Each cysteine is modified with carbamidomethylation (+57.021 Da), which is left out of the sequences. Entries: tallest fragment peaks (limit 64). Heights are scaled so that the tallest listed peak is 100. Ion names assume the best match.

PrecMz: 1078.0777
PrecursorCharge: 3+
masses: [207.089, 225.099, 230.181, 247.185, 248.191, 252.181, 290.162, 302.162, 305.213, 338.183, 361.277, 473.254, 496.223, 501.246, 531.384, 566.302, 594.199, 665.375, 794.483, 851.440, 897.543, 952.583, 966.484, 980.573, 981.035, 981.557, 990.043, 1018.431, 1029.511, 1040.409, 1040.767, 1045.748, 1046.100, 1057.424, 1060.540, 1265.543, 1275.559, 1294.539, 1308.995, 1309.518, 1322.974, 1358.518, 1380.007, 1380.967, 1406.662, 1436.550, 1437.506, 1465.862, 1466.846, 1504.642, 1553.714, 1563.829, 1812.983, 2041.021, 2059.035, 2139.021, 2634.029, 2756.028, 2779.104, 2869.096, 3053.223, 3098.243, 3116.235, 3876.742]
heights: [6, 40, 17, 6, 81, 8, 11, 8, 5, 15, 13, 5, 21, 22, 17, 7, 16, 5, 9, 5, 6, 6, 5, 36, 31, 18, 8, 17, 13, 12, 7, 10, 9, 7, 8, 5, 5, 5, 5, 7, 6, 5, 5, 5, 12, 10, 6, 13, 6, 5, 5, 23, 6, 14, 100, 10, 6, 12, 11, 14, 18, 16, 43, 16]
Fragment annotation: nothing assigned
Sequences that fit: no confident match
Precursor neutral mass: 3231.211 Da

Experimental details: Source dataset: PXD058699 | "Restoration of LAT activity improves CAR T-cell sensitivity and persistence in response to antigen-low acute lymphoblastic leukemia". The specimen is from Homo sapiens. Digestion enzyme: trypsin. The instrument in this experiment was Q Exactive HF-X. The software merged each recognised isotope cluster into one peak at charge 1.